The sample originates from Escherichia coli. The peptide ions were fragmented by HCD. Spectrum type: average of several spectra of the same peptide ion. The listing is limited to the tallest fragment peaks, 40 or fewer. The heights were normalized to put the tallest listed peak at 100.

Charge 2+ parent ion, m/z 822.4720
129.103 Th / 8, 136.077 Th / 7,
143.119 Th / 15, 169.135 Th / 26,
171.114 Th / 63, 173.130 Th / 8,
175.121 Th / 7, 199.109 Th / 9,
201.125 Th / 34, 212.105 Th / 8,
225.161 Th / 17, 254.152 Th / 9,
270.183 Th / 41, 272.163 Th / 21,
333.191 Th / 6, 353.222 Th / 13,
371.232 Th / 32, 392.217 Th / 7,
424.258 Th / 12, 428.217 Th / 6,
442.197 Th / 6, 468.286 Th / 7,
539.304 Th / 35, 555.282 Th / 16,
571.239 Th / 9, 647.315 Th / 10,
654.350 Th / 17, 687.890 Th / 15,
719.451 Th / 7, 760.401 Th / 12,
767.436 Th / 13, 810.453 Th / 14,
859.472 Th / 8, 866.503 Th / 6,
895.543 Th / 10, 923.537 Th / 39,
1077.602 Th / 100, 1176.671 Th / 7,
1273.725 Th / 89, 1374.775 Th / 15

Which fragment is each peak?
129.103 = y1-H2O, 136.077 = imm Y, 143.119 = a2, 171.114 = b2, 173.130 = VT-CO internal, 199.109 = TP internal, 201.125 = VT internal, 212.105 = PN internal, 254.152 = AVT-H2O internal, 270.183 = b3, 272.163 = AVT internal, 353.222 = b4-H2O, 371.232 = b4, 392.217 = y4, 424.258 = PNVI internal, 468.286 = b5, 539.304 = y10²⁺, 555.282 = y5, 654.350 = y6, 687.890 = y13²⁺, 767.436 = y7, 866.503 = y8, 1077.602 = y10, 1176.671 = y11, 1273.725 = y12, 1374.775 = y13

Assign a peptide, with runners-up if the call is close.
1. VAVTPVPNVIVYTSGK (confidence 0.99)

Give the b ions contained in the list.
b2, b3, b4 and b5.

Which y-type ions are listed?
y4, y5, y6, y7, y8, y10, y11, y12 and y13.

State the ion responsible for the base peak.
The identity of the m/z 1077.602 peak is y10: the last 10 residues (PNVIVYTSGK), charge 1+.

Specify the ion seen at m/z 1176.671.
m/z 1176.671: y11, the last 11 residues (VPNVIVYTSGK), charge 1+.